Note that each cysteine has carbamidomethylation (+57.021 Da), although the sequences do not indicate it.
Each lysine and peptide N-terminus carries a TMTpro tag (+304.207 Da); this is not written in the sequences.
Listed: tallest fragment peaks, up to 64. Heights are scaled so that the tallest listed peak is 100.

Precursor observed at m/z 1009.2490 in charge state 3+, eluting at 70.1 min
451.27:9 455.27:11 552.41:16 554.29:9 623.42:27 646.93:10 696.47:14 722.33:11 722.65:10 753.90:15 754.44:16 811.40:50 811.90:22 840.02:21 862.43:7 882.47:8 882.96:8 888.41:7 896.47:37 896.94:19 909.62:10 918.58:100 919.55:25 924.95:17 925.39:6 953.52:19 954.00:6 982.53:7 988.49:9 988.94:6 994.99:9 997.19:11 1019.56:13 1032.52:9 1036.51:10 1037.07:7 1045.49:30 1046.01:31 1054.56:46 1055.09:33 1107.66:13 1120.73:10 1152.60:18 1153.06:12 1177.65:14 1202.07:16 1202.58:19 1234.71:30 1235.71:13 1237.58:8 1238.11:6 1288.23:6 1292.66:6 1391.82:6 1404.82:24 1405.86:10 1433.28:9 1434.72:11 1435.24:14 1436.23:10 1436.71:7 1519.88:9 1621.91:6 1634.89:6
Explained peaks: 451.27 [y1+ +K], 552.41 [y2+ +T], 623.42 [y3+ +A], 722.33 [y4+ +V], 918.58 [y6+ +PV], 1019.56 [y7+ +T], 1120.73 [y8+ +T], 1177.65 [y9+ +G], 1234.71 [y10+ +G], 1404.82 [y12+ +GL], 1519.88 [y13+ +D], 1634.89 [y14+ +D], 909.62 [b3+ +KGD], 455.27 [b3++], 1107.66 [b5+ +VV], 554.29 [b5++], 1292.66 [b7+ +GQ], 646.93 [b7++], 1391.82 [b8+ +V], 696.47 [b8++], 753.90 [b9++ +D], 1621.91 [b10+ +D], 811.40 [b10++], 840.02 [b11++ +G], 896.47 [b12++ +L], 924.95 [b13++ +G], 953.52 [b14++ +G], 1054.56 [b16++ +TT], 1152.60 [b18++ +PV], 1202.58 [b19++ +V], 1237.58 [b20++ +A], 1288.23 [b21++ +T], 994.99 [b15-H2O++], 1046.01 [b16-H2O++ or b16-NH3++], 919.55 [y6+ iso1], 1235.71 [y10+ iso1], 1405.86 [y12+ iso1]
Peptide: KGDVVGQVDDGLGGTTPVVATK, high, 99%
Mods: only the fixed ones; Formula: C114[13C]21H228N28[15N]6O42; Calculated mass: 3024.7277 Da; Precursor mass error: -0.8 ppm; Intensity explained: 69%; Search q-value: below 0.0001; Source protein: serine-type D-Ala-D-Ala carboxypeptidase (KY5_3489c, A0A291QAI1); Order not fixed by the main ion series: K1-D3, G6-Q7, P17-V18

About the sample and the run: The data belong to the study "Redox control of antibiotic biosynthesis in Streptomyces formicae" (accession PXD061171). The material is from Streptomyces formicae. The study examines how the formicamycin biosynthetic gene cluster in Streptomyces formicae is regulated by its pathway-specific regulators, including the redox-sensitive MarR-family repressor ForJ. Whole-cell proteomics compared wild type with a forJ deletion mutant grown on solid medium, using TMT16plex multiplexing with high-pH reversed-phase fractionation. The sample: material: whole-cell biomass; medium: SFM agar; time: 5 days growth. The digest was prepared with trypsin. Instrument used: Orbitrap Eclipse. Fragmentation used: CID. The fragment scans are low resolution (about ±0.5 m/z).